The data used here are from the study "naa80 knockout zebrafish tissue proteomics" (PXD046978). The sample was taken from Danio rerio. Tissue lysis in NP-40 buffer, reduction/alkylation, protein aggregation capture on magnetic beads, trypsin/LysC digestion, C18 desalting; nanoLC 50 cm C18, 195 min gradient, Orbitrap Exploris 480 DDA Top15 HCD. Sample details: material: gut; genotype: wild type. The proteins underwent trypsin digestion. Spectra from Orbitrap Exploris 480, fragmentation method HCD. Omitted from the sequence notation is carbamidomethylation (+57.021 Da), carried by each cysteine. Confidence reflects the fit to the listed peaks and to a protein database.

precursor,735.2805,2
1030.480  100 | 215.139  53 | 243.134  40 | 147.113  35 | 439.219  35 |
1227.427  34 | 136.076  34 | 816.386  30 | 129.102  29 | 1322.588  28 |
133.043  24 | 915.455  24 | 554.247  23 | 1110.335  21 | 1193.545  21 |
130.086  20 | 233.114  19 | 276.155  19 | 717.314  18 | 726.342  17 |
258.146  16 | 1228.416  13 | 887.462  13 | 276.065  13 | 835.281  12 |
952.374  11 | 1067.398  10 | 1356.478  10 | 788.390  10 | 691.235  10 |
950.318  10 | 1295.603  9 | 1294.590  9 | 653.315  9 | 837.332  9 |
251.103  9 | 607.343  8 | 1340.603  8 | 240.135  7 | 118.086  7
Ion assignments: 118.086 y(1), 233.114 y(2), 837.332 y(8), 952.374 y(9), 1067.398 y(10), 1227.427 y(11), 1356.478 y(12), 243.134 b(2), 691.235 y(7)-18, 215.139 a(2), 133.043 C(cam) immonium
ID: IECDDKGDGSCDV
Confidence: firm, 99%
Chemical formula: C55H88N16O27S2
Calculated monoisotopic mass: 1468.5446 Da
Mass error: +1.2 ppm
Intensity explained: 28%
Bond coverage: 7 of 12
Measured neutral mass: 1468.546 Da
Termini: one end was not made by the enzyme